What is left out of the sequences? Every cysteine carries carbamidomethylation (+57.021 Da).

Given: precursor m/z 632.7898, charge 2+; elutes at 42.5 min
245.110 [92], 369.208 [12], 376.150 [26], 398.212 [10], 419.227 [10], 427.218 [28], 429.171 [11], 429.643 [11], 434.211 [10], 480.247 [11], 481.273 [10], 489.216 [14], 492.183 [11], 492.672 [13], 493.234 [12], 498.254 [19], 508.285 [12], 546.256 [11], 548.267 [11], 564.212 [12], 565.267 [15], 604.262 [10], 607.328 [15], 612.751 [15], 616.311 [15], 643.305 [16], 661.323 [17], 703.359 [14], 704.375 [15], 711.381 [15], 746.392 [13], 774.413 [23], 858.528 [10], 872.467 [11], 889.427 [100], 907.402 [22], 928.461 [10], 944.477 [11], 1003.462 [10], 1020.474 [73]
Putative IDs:
* APDITYIDMPE, 98%
Modifications: none
Formula: C56H85N11O20S
Theoretical neutral mass: 1263.5693 Da
Mass error: -3.4 ppm
Explained intensity: 55%
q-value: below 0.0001
Protein: ADP-L-glycero-D-manno-heptose-6-epimerase (hldD, A0A0H3C831)
Position in protein: 275-285
Protein's organism: Caulobacter vibrioides
Neutral mass: 1263.565 Da
Termini: one end was not made by the enzyme
Explained peaks: y_2 (245.110), y_3 (376.150), y_5 (604.262), b_5 (498.254), b_6 (661.323), b_7 (774.413), b_8 (889.427), b_9 (1020.474), b_5-H2O (480.247), b_6-H2O (643.305), int PDIT (427.218), int PDITYI (703.359)

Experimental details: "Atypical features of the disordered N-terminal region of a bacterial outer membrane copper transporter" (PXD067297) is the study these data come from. The origin of the sample is Caulobacter vibrioides NA1000. Proteins were proteolysed with trypsin. Data acquired on timsTOF Pro.